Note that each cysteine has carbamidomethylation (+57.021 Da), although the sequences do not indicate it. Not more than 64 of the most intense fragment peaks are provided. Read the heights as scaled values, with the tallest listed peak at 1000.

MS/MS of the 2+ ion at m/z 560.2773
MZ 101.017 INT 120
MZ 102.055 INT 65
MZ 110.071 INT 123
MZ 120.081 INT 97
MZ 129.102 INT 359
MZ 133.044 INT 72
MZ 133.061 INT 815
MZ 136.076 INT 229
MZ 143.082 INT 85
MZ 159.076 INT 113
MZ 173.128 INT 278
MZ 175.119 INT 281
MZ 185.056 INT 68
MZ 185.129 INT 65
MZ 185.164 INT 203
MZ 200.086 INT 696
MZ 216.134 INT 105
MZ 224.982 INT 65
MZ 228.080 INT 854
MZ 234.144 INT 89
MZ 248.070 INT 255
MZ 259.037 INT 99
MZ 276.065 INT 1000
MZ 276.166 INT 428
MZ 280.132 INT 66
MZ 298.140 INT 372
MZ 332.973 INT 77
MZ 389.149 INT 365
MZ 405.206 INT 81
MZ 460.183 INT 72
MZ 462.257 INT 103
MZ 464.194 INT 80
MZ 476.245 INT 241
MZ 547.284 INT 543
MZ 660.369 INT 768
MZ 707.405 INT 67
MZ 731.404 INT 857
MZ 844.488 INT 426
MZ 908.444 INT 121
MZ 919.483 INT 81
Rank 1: DCLALAAETR, confident, 99%
PTMs: only the fixed ones; Calculated mass: 1118.5390 Da; Precursor mass error: +0.9 ppm; Matched intensity: 51%; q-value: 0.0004
Matched peaks: 102.06 imm(E); 133.04 imm(C(cam)); 143.08 internal AA; 175.12 y_1+; 185.13 internal LA; 248.07 a_2+; 276.07 b_2+; 276.17 y_2+; 389.15 b_3+; 405.21 y_3+; 460.18 b_4+; 476.25 y_4+; 547.28 y_5+; 660.37 y_6+; 731.40 y_7+; 844.49 y_8+

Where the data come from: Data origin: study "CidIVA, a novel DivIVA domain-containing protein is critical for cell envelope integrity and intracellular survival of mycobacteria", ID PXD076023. Conditions of this sample: organism: Mycobacterium smegmatis; material: cell lysate immunoprecipitate; treatment: anti-FLAG pull-down; time: 12 h growth. Digestion enzyme: trypsin. Fragmentation was carried out by HCD, with orbitrap as the instrument.